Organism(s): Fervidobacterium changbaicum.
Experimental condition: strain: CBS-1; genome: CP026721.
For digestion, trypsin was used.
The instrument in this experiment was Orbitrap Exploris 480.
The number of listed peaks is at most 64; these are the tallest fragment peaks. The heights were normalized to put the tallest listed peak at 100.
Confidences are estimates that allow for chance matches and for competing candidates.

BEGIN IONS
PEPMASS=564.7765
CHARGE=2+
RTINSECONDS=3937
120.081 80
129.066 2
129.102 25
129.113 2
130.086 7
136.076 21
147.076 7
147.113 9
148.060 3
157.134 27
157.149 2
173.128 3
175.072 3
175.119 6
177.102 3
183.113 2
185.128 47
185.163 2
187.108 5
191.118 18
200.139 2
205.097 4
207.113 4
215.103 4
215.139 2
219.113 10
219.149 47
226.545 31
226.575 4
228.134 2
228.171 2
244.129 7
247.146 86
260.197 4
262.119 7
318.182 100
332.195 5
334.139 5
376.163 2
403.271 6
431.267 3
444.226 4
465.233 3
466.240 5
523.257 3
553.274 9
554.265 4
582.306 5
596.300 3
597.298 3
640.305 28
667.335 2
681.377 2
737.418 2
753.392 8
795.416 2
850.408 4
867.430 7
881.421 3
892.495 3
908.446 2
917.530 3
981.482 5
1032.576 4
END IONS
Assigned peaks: 120.08 (imm(F)), 129.11 (imm(R)), 136.08 (imm(Y)), 175.12 (y1), 177.10 (a2), 205.10 (b2), 334.14 (b3), 582.31 (y4), 681.38 (y5), 795.42 (y6), 981.48 (y8)
Call: FGENVLMYR, near certain
Modifications: none
Elemental formula: C51H77N13O14S
Monoisotopic mass: 1127.5434 Da
Precursor mass error: -4.4 ppm
Bonds covered: 6 of 8
Protein match: Glycoside hydrolase family 65 protein (CBS1_05475, A0AAE5XAZ7)
Location: 204-212
Organism: Fervidobacterium changbaicum
Observed mass: 1127.538 Da
Order taken from the database: L6-Y8